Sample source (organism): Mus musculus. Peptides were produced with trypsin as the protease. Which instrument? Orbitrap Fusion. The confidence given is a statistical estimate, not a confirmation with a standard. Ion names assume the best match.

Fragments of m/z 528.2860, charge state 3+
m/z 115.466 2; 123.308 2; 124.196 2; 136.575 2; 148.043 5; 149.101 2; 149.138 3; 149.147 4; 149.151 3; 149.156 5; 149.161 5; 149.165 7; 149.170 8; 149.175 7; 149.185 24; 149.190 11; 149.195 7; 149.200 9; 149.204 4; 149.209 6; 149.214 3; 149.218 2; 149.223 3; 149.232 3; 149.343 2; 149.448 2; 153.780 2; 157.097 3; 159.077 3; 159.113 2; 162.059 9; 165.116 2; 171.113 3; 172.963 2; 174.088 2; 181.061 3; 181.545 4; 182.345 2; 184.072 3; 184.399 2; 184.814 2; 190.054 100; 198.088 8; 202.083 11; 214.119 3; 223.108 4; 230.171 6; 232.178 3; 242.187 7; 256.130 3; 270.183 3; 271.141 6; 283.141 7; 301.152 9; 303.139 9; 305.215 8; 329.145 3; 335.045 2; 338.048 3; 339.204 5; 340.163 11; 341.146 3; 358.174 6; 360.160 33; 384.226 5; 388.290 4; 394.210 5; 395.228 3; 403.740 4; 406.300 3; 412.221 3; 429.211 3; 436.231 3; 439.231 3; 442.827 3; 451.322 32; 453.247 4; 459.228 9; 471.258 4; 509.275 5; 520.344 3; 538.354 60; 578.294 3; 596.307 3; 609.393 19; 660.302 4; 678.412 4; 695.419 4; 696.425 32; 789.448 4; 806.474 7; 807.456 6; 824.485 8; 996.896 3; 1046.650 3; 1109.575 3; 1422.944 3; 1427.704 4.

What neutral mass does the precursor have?
1581.836 Da, where the mass equals 3 times (m/z − 1.00728).

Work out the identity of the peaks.
GV internal 157.10, SA internal 159.08, a1 162.06, IG internal 171.11, NS-CO internal 174.09, NS-H2O internal 184.07, b1 190.05, NS internal 202.08, VN internal 214.12, IGV internal 270.18, GVN internal 271.14, VNS-H2O internal 283.14, VNS internal 301.15, b2 303.14, whole tag 305.22, GVNS internal 358.17, b3 360.16, IGVN internal 384.23, b4-CH4SO 395.23, y5-H2O²⁺ 403.74, NSVQ internal 429.21, y1 451.32, b4 459.23, b5-CH4SO 509.28, y2-H2O 520.34, y2 538.35, b6-CH4SO 596.31, y3 609.39, b6 660.30, y4-H2O 678.41, y4 696.43, y5-H2O 806.47, y5-NH3 807.46, y5 824.49

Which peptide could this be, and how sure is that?
[+42.0106]-M[+15.9949]IGVNSVQSASK[+304.2071]
Chance of being right: 99%

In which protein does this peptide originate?
Pleckstrin and Sec7 domain containing 3 (Psd3, Q8C0E9), residues 1 to 12.